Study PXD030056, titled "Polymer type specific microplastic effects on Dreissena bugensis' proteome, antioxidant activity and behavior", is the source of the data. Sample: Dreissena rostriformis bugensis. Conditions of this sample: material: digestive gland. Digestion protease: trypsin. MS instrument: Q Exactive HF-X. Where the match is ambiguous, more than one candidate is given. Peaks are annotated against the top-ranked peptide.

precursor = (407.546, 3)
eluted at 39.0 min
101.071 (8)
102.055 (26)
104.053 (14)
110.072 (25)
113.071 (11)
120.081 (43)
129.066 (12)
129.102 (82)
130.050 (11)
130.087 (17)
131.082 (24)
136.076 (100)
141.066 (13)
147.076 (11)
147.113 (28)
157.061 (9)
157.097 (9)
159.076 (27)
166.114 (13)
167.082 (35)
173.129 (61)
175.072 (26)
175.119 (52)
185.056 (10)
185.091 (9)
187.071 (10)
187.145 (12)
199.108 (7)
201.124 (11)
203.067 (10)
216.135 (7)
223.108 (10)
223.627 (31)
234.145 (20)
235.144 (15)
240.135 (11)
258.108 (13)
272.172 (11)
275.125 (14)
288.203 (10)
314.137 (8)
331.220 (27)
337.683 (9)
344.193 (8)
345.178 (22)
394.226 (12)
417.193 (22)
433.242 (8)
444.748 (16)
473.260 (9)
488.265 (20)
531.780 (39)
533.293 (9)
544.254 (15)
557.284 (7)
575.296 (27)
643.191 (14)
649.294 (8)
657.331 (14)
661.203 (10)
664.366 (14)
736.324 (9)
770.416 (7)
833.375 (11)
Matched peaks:
175.119	y1
531.780	y9(2+)
223.627	y3(2+)
331.220	y2
575.296	y10(2+)
159.076	b2
131.082	a2
488.265	y8(2+)
444.748	y7(2+)
657.331	y5-NH3
141.066	b2-H2O
166.114	y2(2+)
394.226	y6(2+)
337.683	y5(2+)
770.416	y6-NH3
Possible peptides:
1. ASSSTLLDDRR, probability 0.99
Calculated mass: 1219.6157 Da; Cleavages seen: 9 of 10; From protein: General vesicular transport factor p115 (DPMN_035638, A0A9D4M7N3); Location: 30-40; Neutral mass: 1219.616 Da